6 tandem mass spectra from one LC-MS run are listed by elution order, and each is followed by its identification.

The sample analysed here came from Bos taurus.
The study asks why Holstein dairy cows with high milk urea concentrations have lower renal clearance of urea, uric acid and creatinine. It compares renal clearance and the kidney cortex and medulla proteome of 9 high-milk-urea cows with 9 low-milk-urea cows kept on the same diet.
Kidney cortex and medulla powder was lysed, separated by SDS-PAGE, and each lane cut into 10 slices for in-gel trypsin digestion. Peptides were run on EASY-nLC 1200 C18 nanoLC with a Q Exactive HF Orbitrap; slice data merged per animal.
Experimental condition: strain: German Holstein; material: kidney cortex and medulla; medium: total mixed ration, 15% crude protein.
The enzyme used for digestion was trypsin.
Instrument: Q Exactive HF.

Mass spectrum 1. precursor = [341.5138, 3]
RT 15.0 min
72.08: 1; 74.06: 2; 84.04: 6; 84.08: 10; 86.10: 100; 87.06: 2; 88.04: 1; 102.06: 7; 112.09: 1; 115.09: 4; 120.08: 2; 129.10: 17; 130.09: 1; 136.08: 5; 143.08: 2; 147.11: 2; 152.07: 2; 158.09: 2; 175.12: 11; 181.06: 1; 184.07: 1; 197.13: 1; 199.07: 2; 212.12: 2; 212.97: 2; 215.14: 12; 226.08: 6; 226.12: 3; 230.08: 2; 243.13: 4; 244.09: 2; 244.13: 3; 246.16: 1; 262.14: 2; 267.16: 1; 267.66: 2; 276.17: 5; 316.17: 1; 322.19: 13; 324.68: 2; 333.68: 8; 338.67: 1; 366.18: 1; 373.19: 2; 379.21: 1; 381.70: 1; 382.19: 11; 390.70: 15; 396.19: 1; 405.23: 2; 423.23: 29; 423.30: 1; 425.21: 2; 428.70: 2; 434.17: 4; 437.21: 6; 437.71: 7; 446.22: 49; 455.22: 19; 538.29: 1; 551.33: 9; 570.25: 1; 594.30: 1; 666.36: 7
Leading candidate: LENDKTFR (0.99)
Theoretical neutral mass: 1021.5193 Da
Precursor mass error: +0.3 ppm
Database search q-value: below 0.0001
Peak labels: y1 (175.12) | y2 (322.19) | y3 (423.23) | y3^2+ (212.12) | y4 (551.33) | y4^2+ (276.17) | y5 (666.36) | y5^2+ (333.68) | y6^2+ (390.70) | y7^2+ (455.22) | b2 (243.13) | y1-NH3 (158.09) | y3-H2O (405.23) | y4-H2O^2+ (267.16) | y4-NH3^2+ (267.66) | y5-H2O^2+ (324.68) | y6-H2O^2+ (381.70) | y6-NH3^2+ (382.19) | y7-H2O^2+ (446.22) | a2 (215.14) | EN-H2O internal (226.08) | ND internal (230.08) | EN internal (244.09) | DK internal (244.13) | immonium T (74.06) | immonium E-H2O (84.04) | immonium K-NH3 (84.08) | immonium L/I (86.10) | immonium N (87.06) | immonium D (88.04) | immonium E (102.06) | immonium R-NH3 (112.09) | immonium F (120.08)

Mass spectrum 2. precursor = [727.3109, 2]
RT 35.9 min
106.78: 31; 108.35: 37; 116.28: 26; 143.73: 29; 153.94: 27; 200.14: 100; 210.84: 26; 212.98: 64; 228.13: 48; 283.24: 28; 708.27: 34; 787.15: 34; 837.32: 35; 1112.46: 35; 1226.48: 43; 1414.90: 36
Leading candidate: NLNFQEDDDTSR (0.90)
Theoretical neutral mass: 1452.6117 Da
Precursor mass error: -3.1 ppm
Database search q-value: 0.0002
Protein's organism: Bos taurus
Peak labels: y6 (708.27) | y7 (837.32) | y9 (1112.46) | y10 (1226.48) | b2 (228.13) | a2 (200.14)

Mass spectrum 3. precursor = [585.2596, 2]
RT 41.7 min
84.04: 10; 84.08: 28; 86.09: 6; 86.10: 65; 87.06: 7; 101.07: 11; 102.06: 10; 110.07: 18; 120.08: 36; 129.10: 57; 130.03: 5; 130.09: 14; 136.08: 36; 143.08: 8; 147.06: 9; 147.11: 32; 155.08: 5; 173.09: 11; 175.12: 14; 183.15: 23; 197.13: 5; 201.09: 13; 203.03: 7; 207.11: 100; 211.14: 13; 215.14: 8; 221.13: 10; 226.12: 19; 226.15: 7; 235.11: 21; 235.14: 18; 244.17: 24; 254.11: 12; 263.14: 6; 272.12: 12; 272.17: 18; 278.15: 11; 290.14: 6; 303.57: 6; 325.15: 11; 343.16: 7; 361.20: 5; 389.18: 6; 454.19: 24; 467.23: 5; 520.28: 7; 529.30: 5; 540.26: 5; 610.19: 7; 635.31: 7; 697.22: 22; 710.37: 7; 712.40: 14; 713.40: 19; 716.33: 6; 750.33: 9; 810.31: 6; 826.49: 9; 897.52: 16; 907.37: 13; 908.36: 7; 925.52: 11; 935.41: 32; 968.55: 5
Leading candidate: SFGQDDIEMK (0.99)
Theoretical neutral mass: 1168.5070 Da
Precursor mass error: -2.0 ppm
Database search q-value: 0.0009
Protein's organism: Bos taurus
Peak labels: y1 (147.11) | y2 (278.15) | y4 (520.28) | y5 (635.31) | y6 (750.33) | y8 (935.41) | b2 (235.11) | y1-H2O (129.10) | y1-NH3 (130.09) | y3-H2O (389.18) | a2 (207.11) | immonium E-H2O (84.04) | immonium K-NH3 (84.08) | immonium L/I (86.10) | immonium Q (101.07) | immonium E (102.06) | immonium F (120.08)

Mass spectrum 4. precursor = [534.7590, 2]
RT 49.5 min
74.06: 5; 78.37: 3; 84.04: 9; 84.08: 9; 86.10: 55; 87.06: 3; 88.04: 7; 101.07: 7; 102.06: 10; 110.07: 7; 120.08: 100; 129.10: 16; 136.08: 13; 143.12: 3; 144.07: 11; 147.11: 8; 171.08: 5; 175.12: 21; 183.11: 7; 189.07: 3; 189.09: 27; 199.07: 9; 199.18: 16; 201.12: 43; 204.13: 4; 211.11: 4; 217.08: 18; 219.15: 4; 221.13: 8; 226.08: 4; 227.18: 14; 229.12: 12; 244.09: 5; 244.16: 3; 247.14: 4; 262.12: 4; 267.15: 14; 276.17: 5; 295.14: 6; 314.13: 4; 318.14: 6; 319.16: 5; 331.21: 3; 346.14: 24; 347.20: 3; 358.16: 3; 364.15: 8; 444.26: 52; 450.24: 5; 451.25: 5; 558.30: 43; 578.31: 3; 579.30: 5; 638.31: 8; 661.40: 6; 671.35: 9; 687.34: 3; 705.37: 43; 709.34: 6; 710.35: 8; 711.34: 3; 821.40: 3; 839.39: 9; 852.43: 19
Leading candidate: DTFFNPATR (0.99)
Theoretical neutral mass: 1067.5036 Da
Precursor mass error: -0.2 ppm
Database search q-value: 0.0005
Protein's organism: Bos taurus
Peak labels: y1 (175.12) | y2 (276.17) | y3 (347.20) | y4 (444.26) | y5 (558.30) | y6 (705.37) | y7 (852.43) | b2 (217.08) | b3 (364.15) | b2-H2O (199.07) | b3-H2O (346.14) | a1 (88.04) | a2 (189.09) | FN internal (262.12) | FF-CO internal (267.15) | FF internal (295.14) | immonium T (74.06) | immonium N (87.06) | immonium F (120.08)

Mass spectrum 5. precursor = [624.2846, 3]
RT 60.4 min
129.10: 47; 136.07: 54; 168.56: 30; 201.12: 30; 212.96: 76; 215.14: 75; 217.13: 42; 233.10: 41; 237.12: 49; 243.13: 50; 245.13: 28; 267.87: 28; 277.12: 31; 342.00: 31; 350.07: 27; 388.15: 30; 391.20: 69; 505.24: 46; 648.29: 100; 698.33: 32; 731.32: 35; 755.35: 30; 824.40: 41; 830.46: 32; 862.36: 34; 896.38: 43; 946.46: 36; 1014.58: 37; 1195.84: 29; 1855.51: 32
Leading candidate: IEFEEVDITM[+15.9949]SEEQR (0.90)
Theoretical neutral mass: 1869.8302 Da
Precursor mass error: +0.9 ppm
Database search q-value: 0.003
Protein's organism: Bos taurus
Peak labels: y7 (896.38) | y8^2+ (505.24) | b2 (243.13) | b5 (648.29) | a2 (215.14)

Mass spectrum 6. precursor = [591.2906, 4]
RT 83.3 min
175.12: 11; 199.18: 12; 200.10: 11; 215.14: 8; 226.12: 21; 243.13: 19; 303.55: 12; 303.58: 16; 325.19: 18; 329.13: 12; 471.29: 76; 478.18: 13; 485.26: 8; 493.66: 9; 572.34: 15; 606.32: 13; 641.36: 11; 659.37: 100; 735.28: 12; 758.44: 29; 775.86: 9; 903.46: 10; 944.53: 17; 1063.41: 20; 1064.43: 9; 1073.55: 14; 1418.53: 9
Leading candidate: AGMSMEQAQELLEWVSTPQVK (0.90)
Theoretical neutral mass: 2361.1345 Da
Precursor mass error: -0.5 ppm
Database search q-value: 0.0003
Protein's organism: Bos taurus
Peak labels: y4 (471.29) | y5 (572.34) | y6 (659.37) | y7 (758.44) | y8 (944.53) | y9 (1073.55) | b5 (478.18) | b7 (735.28) | b10 (1063.41) | y6-H2O (641.36) | b4-H2O (329.13) | QA internal (200.10) | EL-CO internal (215.14) | PQ internal (226.12) | EL internal (243.13) | PQV internal (325.19) | ELLE internal (485.26)